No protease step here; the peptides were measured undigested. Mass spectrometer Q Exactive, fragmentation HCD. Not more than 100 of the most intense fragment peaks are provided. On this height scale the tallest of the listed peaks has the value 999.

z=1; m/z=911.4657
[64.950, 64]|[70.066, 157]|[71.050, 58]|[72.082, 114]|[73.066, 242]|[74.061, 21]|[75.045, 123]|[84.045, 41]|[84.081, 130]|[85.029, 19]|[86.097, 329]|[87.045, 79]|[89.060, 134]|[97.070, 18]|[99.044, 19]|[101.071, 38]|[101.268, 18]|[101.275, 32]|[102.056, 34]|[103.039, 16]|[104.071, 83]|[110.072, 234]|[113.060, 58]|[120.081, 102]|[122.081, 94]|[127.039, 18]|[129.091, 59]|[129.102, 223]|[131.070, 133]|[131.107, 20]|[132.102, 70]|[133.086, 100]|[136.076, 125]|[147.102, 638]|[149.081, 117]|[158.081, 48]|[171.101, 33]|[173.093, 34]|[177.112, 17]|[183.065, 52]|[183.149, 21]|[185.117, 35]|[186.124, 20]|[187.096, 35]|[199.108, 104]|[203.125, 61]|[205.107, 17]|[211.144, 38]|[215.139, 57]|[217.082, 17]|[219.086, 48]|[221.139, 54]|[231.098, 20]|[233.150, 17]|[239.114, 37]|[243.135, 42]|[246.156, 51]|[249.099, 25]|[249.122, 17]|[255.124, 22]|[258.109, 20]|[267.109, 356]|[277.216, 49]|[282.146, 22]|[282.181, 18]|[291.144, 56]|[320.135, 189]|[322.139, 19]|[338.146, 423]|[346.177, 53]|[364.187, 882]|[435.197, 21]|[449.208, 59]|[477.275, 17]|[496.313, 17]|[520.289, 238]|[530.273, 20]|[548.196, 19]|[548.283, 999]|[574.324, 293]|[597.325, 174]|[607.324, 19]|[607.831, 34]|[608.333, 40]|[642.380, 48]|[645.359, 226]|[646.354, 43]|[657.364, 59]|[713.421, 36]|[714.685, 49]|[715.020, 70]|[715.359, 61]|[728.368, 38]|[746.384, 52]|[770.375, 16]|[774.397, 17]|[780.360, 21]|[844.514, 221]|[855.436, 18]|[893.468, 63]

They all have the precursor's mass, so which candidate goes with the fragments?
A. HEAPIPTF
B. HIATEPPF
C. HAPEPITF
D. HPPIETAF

Option: A; peptide: HEAPIPTF. Totals of matched b and y ions: 10 for A, 2 for B, 4 for C and 2 for D.

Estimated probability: 99%
Interpreted peaks: 548.283 b5+; 364.187 y3+; 338.146 b3+; 267.109 b2+; 86.097 L/I immonium; 574.324 y5+; 520.289 a5+; 110.072 H immonium; 645.359 y6+; 70.066 P immonium; 199.108 int PT; 120.081 F immonium; 346.177 y3-H2O+; 746.384 b7+; 84.045 E-H2O immonium; 728.368 b7-H2O+; 211.144 int PI; 239.114 a2+; 102.056 E immonium; 74.061 T immonium; 183.149 int PI-CO; 435.197 b4+; 530.273 b5-H2O+; 282.181 int API; 774.397 y7+; 249.122 y2-H2O+; 477.275 y4+